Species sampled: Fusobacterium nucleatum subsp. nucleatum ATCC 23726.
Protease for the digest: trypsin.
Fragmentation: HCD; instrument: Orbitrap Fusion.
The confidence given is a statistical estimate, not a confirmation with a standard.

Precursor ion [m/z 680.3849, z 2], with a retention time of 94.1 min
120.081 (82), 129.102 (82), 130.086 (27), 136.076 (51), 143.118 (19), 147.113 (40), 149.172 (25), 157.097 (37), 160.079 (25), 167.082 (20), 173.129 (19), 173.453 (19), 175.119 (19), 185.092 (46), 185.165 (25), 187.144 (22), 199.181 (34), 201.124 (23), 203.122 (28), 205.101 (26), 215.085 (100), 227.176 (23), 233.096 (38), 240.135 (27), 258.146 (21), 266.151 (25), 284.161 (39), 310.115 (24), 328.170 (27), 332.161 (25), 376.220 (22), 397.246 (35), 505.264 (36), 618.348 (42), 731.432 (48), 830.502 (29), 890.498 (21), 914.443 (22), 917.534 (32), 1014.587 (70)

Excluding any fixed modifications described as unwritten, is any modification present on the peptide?
Nope.

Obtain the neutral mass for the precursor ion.
1358.755 Da = 2 × (m/z − 1.00728).

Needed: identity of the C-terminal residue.
K = lysine.

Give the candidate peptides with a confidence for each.
MTLPSVIIEQTK (high)

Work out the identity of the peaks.
129.102 -> y1-H2O | 130.086 -> y1-NH3 | 147.113 -> y1 | 205.101 -> a2 | 215.085 -> b2-H2O | 233.096 -> b2 | 266.151 -> PSV-H2O internal | 284.161 -> PSV internal | 328.170 -> b3-H2O | 376.220 -> y3 | 397.246 -> LPSV internal | 505.264 -> y4 | 618.348 -> y5 | 731.432 -> y6 | 830.502 -> y7 | 917.534 -> y8 | 1014.587 -> y9

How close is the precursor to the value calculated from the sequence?
With a calculated m/z of 680.3812, the error comes to +5.4 ppm.

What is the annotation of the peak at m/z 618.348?
The peak at m/z 618.348 belongs to y5, i.e. the last 5 residues (IEQTK), charge 1+.

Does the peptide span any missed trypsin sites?
Count: 0.